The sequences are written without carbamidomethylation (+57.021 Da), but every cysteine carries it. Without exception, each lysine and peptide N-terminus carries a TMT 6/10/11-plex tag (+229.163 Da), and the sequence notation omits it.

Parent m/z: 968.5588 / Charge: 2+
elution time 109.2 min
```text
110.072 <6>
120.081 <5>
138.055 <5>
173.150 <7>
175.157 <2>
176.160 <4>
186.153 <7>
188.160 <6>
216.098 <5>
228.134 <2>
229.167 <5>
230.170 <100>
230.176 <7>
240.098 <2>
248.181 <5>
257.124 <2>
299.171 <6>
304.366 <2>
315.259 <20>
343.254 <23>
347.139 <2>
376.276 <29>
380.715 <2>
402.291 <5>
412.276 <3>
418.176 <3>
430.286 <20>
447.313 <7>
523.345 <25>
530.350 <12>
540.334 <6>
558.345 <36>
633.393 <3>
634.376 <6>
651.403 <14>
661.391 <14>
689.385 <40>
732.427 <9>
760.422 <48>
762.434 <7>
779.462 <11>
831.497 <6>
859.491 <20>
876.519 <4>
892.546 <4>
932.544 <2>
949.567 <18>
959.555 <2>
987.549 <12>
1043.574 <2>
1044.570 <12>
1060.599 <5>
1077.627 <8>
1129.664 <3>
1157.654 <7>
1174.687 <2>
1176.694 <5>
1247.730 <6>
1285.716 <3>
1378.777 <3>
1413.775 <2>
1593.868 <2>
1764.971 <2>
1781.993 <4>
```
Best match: LSQMAVQGLQQFK - 0.99
Bonds covered: 12 of 12 | Source protein: Translocation protein SEC63 homolog (SEC63, Q9UGP8) | Position in protein: 369-381 | Precursor neutral mass: 1935.103 Da | Residues the ladder does not order: none
Fragment annotation: 376.276 y1; 523.345 y2; 651.403 y3; 779.462 y4; 892.546 y5; 949.567 y6; 1077.627 y7; 1176.694 y8; 1247.730 y9; 1378.777 y10; 1593.868 y12; 343.254 b1; 430.286 b2; 558.345 b3; 689.385 b4; 760.422 b5; 859.491 b6; 987.549 b7; 1044.570 b8; 1157.654 b9; 1285.716 b10; 1413.775 b11; 633.393 y3-18; 634.376 y3-17; 762.434 y4-17; 932.544 y6-17; 1060.599 y7-17; 412.276 b2-18; 540.334 b3-18; 315.259 a1; 402.291 a2; 530.350 a3; 661.391 a4; 732.427 a5; 831.497 a6; 1129.664 a9; 959.555 precursor-18(2+); 216.098 int(SQ); 228.134 int(VQ); 257.124 int(QQ); 299.171 int(AVQ); 347.139 int(SQM); 418.176 int(SQMA); 120.081 Imm-F; 230.170 whole tag

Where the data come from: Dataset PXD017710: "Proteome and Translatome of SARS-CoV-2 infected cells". This sample is of Homo sapiens origin. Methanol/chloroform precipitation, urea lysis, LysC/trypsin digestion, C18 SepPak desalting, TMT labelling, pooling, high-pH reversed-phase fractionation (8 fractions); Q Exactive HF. Proteins were cut into peptides with trypsin. MS2 spectra: HCD, acquired on Q Exactive HF.